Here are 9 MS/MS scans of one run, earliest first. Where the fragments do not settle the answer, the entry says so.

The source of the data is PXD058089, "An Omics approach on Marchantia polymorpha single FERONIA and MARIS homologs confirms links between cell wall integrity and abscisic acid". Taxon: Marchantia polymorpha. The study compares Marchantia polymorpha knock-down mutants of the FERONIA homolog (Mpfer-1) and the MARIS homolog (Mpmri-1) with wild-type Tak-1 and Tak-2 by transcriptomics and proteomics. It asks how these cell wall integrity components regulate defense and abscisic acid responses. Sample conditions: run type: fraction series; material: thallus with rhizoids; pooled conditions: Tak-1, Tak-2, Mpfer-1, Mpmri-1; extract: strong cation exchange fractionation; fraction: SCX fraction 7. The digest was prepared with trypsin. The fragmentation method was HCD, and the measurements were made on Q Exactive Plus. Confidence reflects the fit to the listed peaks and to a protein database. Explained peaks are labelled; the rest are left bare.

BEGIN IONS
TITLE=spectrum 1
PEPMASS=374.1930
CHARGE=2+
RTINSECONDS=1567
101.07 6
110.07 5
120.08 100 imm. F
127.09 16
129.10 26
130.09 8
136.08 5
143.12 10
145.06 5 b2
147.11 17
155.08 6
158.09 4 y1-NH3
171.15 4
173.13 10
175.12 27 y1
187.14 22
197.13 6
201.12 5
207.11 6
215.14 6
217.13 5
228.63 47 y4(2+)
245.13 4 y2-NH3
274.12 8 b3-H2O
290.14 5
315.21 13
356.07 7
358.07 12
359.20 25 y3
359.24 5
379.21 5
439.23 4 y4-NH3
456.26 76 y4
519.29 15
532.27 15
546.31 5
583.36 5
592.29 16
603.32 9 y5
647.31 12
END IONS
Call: GSFPPSR (55%)

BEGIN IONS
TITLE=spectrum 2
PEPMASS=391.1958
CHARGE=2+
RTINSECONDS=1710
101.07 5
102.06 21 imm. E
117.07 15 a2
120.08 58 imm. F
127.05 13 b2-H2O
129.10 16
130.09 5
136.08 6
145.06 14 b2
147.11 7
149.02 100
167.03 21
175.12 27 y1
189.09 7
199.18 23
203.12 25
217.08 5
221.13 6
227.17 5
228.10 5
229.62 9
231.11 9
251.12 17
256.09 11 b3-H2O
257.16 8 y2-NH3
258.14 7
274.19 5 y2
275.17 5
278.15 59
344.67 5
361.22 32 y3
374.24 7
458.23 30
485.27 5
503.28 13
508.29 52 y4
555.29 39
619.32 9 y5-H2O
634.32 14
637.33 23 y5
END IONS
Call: GSEFSVR (90%)
Elemental formula: C33H52N10O12 | Mass error: +0.5 ppm | Bond coverage: 5 of 6 | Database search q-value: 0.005 | Order not shown by the fragments: G1-S2

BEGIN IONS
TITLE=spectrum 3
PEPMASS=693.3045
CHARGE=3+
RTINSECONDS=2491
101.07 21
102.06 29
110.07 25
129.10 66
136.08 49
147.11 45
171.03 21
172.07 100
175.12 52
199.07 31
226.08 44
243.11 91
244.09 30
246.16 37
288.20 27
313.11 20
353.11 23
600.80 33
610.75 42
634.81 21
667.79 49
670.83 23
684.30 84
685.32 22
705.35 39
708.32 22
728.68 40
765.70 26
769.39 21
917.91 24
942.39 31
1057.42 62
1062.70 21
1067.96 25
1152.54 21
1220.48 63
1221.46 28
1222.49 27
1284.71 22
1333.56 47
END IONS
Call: no confident match

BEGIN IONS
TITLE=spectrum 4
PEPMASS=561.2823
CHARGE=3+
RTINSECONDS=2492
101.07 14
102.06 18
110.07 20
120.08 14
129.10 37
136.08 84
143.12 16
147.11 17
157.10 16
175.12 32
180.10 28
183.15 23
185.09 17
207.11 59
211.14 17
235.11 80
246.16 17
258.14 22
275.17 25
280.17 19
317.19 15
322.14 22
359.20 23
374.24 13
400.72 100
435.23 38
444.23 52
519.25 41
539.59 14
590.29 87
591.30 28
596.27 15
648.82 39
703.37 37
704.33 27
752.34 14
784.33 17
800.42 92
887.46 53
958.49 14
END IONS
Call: no reliable match

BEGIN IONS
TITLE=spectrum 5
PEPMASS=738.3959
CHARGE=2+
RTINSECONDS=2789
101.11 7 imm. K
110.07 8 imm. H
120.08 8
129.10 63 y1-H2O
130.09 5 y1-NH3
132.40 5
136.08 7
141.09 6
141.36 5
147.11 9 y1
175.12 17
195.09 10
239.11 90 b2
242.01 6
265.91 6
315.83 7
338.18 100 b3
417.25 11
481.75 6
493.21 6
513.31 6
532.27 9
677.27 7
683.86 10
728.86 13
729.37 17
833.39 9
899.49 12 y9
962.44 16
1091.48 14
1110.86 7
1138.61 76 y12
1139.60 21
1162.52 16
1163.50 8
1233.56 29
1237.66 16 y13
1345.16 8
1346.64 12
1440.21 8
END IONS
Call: THVPAAPEGAVGIEK (65%)

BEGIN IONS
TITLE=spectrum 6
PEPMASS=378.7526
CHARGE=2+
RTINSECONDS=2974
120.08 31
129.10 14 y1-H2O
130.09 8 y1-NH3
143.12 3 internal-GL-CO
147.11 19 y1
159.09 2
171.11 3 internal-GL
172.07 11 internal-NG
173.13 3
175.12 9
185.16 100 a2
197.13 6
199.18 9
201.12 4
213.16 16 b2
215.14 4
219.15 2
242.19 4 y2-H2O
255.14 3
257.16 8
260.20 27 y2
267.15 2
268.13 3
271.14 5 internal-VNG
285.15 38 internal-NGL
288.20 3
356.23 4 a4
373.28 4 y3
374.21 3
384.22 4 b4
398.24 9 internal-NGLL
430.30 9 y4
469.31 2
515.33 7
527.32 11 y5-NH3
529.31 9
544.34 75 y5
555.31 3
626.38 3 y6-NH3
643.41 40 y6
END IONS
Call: LVNGLLK (50%) / LVNAVLK (45%)
More than one peptide fits the precursor and some of the fragments.

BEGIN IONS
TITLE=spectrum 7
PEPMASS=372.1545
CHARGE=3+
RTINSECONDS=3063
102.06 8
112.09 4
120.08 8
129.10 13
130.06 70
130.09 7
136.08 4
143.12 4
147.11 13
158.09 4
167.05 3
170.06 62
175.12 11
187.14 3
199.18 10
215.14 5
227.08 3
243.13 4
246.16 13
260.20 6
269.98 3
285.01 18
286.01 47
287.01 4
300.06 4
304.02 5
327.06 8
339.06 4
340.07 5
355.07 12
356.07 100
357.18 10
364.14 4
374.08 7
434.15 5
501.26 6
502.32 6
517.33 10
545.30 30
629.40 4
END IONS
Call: not identified

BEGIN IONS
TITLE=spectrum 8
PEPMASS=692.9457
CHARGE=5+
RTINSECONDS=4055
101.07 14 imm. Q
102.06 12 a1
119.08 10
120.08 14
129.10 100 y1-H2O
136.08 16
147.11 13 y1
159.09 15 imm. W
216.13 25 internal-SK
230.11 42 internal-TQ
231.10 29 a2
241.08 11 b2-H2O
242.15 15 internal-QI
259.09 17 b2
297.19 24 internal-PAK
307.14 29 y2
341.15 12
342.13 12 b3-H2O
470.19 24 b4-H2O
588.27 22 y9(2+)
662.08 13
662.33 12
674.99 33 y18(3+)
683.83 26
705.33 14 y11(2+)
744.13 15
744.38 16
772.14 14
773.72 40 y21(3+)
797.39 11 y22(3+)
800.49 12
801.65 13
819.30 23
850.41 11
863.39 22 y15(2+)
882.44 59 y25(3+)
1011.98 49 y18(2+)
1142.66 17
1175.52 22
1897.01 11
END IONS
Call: EETQISKPSAAPAKPTVSSAAPHPEDDIWIC(cam)K (90%)
Elemental formula: C151H238N40O51S | Mass error: -1.7 ppm | Bond coverage: 10 of 31 | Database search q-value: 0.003 | Order not shown by the fragments: T3-K7, P8-A10, P12-K14, P15-V17, S18-A21, P22-H23, P24-I30

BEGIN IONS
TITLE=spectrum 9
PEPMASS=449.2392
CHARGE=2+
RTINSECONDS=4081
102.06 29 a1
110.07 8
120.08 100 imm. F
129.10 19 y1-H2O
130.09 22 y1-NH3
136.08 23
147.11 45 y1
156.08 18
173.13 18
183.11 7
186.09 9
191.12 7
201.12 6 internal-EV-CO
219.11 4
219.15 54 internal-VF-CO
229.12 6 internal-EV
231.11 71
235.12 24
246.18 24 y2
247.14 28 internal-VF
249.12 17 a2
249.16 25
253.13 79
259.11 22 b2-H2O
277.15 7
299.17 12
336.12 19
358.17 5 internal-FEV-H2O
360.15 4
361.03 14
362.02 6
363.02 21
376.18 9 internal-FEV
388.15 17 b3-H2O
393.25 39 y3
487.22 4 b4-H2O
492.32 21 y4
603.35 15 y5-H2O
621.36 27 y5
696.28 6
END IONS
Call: EFEVFVK (95%)
Elemental formula: C44H64N8O12 | Mass error: -0.6 ppm | Bond coverage: 5 of 6 | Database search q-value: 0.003 | Order not shown by the fragments: E1-F2